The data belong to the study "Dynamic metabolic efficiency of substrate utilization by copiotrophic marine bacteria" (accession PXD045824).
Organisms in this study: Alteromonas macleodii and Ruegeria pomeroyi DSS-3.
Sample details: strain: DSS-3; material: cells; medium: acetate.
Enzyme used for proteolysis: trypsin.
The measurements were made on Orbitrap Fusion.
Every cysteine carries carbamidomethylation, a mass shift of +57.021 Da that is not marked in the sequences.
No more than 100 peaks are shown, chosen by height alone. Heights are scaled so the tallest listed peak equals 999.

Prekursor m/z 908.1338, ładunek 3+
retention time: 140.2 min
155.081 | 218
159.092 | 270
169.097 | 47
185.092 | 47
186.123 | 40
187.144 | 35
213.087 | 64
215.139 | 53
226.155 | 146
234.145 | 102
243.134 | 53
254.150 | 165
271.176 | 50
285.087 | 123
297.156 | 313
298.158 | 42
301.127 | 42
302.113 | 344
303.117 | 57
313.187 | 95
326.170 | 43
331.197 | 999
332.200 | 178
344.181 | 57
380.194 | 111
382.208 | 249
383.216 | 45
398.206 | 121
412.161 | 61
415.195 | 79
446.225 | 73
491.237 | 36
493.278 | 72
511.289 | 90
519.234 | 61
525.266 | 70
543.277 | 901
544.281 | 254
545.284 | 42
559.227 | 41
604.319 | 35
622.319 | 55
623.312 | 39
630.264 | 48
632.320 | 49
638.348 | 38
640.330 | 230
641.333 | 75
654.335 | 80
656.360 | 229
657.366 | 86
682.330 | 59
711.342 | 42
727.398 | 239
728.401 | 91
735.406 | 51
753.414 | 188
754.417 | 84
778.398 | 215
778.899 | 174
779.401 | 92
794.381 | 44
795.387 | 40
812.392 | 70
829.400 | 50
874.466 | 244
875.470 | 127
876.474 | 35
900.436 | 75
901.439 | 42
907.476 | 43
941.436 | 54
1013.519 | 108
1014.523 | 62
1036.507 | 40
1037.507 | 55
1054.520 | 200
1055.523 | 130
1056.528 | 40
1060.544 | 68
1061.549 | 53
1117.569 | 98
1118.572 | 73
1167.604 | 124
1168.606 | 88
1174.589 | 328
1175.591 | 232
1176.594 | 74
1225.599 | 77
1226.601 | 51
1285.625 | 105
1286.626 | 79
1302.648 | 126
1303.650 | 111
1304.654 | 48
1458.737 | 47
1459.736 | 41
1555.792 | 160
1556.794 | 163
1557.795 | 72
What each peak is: 234.145 is y2 +SK, 331.197 is y3 +P, 446.225 is y4 +D, 543.277 is y5 +P, 656.360 is y6 +L, 727.398 is y7 +A, 874.466 is y8 +F, 1060.544 is y9 +W, 1117.569 is y10 +G, 1174.589 is y11 +G, 1302.648 is y12 +Q, 1458.737 is y14 +GV, 1555.792 is y15 +P, 778.398 is y15^2, 302.113 is b2 +WD, 415.195 is b3 +I, 711.342 is b6 +PAQ, 812.392 is b7 +T, 1054.520 is b9 +LE, 1167.604 is b10 +L, 313.187 is y3-H2O, 525.266 is y5-H2O, 638.348 is y6-H2O, 1285.625 is y12-NH3, 794.381 is b7-H2O, 1036.507 is b9-H2O, 155.081 is PG internal, 169.097 is PA internal, 185.092 is PS internal, 187.144 is TL-CO internal, 213.087 is PD internal, 215.139 is TL internal, 243.134 is LE internal, 254.150 is PGV internal, 297.156 is PAQ internal, 301.127 is GGW internal, 326.170 is DIP internal, 344.181 is TLE internal, 382.208 is PGVQ internal, 398.206 is PAQT internal, 511.289 is PAQTL internal, 640.330 is PAQTLE internal, 159.092 is imm(W), 298.158 is PAQ internal isotope, 303.117 is b2 isotope, 332.200 is y3 isotope, 544.281 is y5 isotope, 545.284 is y5 2nd isotope, 641.333 is PAQTLE internal isotope, 657.366 is y6 isotope, 728.401 is y7 isotope, 778.899 is y15^2 isotope, 779.401 is y15^2 2nd isotope, 795.387 is b7-H2O isotope, 875.470 is y8 isotope, 876.474 is y8 2nd isotope, 1055.523 is b9 isotope, 1056.528 is b9 2nd isotope, 1061.549 is y9 isotope, 1118.572 is y10 isotope, 1168.606 is b10 isotope, 1175.591 is y11 isotope, 1176.594 is y11 2nd isotope, 1286.626 is y12-NH3 isotope, 1303.650 is y12 isotope, 1304.654 is y12 2nd isotope, 1459.736 is y14 isotope, 1556.794 is y15 isotope, 1557.795 is y15 2nd isotope
Possible sequences:
* WDIPAQTLELPGVQGGWFALPDPSK, probability 0.99
Modifications: none
Molecular formula: C128H188N30O36
Precursor error: -0.3 ppm
Share of listed intensity explained: 82%
Source protein: Leucine-binding protein domain-containing protein (SPO0398, Q5LWE4)
Precursor neutral mass: 2721.380 Da
Order not shown by the fragments: W1-D2, P4-Q6, L8-E9, G12-V13, S24-K25